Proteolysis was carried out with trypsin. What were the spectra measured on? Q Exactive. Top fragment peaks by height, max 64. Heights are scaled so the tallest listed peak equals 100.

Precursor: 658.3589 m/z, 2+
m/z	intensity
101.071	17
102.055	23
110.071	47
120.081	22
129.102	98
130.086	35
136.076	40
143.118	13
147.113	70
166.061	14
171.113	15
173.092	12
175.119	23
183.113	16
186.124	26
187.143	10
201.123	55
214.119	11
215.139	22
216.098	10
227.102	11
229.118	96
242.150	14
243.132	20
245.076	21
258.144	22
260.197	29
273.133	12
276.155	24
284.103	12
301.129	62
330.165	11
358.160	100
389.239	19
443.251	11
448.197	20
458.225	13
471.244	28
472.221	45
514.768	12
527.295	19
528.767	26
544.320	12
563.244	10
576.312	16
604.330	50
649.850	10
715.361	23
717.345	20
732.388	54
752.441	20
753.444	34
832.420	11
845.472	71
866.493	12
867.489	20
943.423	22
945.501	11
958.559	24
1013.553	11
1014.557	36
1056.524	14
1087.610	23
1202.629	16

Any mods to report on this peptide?
The answer is no.

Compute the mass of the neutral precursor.
It is 1314.703 Da, since (m/z − 1.00728) × 2 gives that value.

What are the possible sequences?
1. LDELLQSQIEK | 0.99

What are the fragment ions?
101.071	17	imm Q
102.055	23	imm E
110.071	47	unassigned
120.081	22	unassigned
129.102	98	y1-H2O+
130.086	35	y1-NH3+
136.076	40	unassigned
143.118	13	unassigned
147.113	70	y1+
166.061	14	unassigned
171.113	15	unassigned
173.092	12	unassigned
175.119	23	unassigned
183.113	16	unassigned
186.124	26	unassigned
187.143	10	unassigned
201.123	55	a2+
214.119	11	unassigned
215.139	22	int EL-CO
216.098	10	int QS
227.102	11	unassigned
229.118	96	b2+
242.150	14	int LQ
243.132	20	int EL
245.076	21	int DE
258.144	22	y2-H2O+
260.197	29	unassigned
273.133	12	unassigned
276.155	24	y2+
284.103	12	unassigned
301.129	62	unassigned
330.165	11	a3+
358.160	100	b3+
389.239	19	y3+
443.251	11	a4+
448.197	20	unassigned
458.225	13	int SQIE
471.244	28	b4+
472.221	45	unassigned
514.768	12	unassigned
527.295	19	unassigned
528.767	26	unassigned
544.320	12	unassigned
563.244	10	unassigned
576.312	16	unassigned
604.330	50	y5+
649.850	10	p-NH3++
715.361	23	y6-NH3+
717.345	20	unassigned
732.388	54	y6+
752.441	20	unassigned
753.444	34	unassigned
832.420	11	unassigned
845.472	71	y7+
866.493	12	unassigned
867.489	20	unassigned
943.423	22	unassigned
945.501	11	unassigned
958.559	24	y8+
1013.553	11	unassigned
1014.557	36	unassigned
1056.524	14	unassigned
1087.610	23	unassigned
1202.629	16	y10+

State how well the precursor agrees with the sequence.
Calculated m/z: 658.3588; error: +0.1 ppm.

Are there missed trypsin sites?
No, none.